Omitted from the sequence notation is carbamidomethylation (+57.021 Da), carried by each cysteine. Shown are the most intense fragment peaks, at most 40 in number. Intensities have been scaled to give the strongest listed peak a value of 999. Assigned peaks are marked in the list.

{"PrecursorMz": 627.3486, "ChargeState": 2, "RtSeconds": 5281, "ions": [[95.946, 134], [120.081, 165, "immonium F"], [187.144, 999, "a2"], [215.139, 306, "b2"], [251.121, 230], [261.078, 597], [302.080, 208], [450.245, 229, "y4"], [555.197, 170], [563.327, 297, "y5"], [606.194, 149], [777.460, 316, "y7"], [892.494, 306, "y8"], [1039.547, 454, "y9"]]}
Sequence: TLFDTLIGAFR - 99%
Elemental formula: C59H92N14O16 | Calculated mass: 1252.6816 Da | Precursor mass error: +0.9 ppm | Share of listed intensity explained: 67% | Cleavages seen: 5 of 10 | Neutral mass: 1252.683 Da

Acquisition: Species listed for the study: Pseudomonas aeruginosa and Achromobacter xylosoxidans. Peptides were produced with trypsin as the protease. Spectrometer: Q Exactive HF.